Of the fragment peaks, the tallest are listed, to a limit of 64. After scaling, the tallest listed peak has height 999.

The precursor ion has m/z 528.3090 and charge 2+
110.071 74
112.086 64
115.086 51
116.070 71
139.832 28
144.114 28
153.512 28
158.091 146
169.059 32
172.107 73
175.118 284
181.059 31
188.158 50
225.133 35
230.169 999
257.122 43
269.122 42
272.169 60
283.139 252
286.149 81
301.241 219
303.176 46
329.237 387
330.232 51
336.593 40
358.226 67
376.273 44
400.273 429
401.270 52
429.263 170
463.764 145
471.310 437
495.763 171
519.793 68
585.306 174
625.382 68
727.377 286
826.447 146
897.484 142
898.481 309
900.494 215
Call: [TMT6plex]-VAAPGQQR
Estimated confidence: almost certain
Calculated monoisotopic mass: 1054.6086 Da
Precursor mass error: -4.9 ppm
Intensity explained: 65%
Source protein: Cytosolic iron-sulfur assembly component 3 (Ciao3, Q5BK18)
Position in protein: 103-110
Taxon: Rattus norvegicus
Observed mass: 1054.603 Da
Interpreted peaks: 175.118: y1, 303.176: y2, 585.306: y5, 727.377: y7, 329.237: b1, 400.273: b2, 471.310: b3, 625.382: b5, 158.091: y1-NH3, 286.149: y2-NH3, 301.241: a1, 519.793: precursor-NH3^2, 257.122: int. QQ, 283.139: int. PGQ, 112.086: R-NH3 immonium, 230.169: intact tag

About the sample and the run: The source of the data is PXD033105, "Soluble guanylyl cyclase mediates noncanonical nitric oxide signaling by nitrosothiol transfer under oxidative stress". The study's record names Mus musculus and Rattus norvegicus. Digestion of the proteins employed trypsin. Instrument: Q Exactive HF.